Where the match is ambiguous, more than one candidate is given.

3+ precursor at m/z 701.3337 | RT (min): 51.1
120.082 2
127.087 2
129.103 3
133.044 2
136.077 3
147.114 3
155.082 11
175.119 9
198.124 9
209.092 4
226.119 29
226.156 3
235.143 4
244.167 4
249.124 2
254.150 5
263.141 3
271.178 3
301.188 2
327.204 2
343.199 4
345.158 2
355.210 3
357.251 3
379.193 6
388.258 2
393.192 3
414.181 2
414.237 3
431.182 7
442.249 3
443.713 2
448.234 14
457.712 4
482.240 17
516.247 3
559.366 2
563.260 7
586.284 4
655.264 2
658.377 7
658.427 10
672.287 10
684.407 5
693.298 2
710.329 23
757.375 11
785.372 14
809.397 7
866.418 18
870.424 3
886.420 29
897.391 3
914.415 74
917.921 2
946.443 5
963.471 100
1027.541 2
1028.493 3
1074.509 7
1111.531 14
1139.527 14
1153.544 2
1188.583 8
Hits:
1. C(+57.02)NRPSGLEPQPGVFDC(+57.02)LR	firm, 99%
Molecular formula: C88H140N28O28S2 | Error: -1.9 ppm | Explained intensity: 83% | Bonds covered: 11 of 17 | Protein: Tyrosine-protein kinase ZAP-70 (ZAP70, P43403) | Position in protein: 102-119 | Taxon: Homo sapiens | Order taken from the database: C1-R3, P4-G6, P9-Q10, C16-L17
Matched peaks:
175.119: y1
448.234: y3
563.260: y4
710.329: y5
809.397: y6
866.418: y7
963.471: y8
482.240: y8²⁺
1188.583: y10
431.182: b3
672.287: b6
785.372: b7
393.192: b7²⁺
914.415: b8
457.712: b8²⁺
1139.527: b10
271.178: y2-NH3
693.298: y5-NH3
946.443: y8-NH3
1074.509: y9-NH3
586.284: y10-NH3²⁺
655.264: b6-NH3
897.391: b8-NH3
133.044: a1
757.375: a7
886.420: a8
1111.531: a10
127.087: internal PG-CO
155.082: internal PG
198.124: internal PQ-CO
226.119: internal PQ
254.150: internal PGV
516.247: internal PGVFD
120.082: Imm-F

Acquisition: Organism: Homo sapiens. Conditions of this sample: clinical group: histologically normal; time: adult; material: CD4+ T cells; extract: basic reversed-phase peptide fractionation; method: basic reversed-phase fractionation, LTQ Orbitrap Elite; fraction: 09. Ion dissociation was performed by HCD.